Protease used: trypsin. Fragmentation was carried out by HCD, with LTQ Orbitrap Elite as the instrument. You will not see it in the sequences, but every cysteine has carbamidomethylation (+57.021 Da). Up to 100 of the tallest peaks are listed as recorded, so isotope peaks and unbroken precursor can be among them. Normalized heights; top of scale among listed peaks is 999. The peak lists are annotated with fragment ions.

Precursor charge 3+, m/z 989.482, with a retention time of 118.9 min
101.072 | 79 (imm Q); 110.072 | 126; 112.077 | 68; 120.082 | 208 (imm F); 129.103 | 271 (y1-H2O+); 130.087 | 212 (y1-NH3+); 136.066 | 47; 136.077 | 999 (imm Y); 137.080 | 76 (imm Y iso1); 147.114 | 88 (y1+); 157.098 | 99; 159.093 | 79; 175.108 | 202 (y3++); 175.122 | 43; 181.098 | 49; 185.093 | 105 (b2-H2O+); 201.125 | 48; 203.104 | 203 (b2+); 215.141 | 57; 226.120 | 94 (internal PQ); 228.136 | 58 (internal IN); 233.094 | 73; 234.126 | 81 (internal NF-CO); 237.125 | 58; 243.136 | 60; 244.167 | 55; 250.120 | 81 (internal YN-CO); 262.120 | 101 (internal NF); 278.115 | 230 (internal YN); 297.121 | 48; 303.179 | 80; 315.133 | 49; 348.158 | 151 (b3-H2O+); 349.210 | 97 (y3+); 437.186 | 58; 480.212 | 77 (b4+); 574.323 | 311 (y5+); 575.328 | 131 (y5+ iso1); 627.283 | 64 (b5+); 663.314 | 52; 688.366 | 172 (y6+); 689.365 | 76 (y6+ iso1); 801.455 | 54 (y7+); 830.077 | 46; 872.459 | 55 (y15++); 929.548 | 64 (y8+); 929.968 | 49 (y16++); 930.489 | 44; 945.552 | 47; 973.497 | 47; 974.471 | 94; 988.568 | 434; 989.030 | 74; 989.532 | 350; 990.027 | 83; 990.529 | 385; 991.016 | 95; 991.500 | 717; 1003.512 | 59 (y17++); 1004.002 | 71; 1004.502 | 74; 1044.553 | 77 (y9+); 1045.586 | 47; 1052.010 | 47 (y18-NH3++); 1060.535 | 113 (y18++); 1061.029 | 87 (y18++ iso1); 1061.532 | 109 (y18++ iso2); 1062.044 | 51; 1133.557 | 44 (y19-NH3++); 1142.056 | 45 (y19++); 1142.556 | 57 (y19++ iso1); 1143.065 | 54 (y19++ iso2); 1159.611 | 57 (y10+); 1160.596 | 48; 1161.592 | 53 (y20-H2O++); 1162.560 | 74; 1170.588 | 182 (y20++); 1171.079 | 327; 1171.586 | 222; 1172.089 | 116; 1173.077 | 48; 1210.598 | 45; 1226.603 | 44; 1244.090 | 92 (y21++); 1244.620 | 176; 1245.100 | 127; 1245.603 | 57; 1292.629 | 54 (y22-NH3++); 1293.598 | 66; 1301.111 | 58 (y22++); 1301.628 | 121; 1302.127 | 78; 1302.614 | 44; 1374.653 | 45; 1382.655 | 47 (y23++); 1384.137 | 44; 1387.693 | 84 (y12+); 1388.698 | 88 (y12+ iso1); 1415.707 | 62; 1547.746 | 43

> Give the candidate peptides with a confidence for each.
TTYNFGYNFDDLKDLDDKINPQTTK
P(correct): 0.99

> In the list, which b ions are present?
b2, b4 and b5.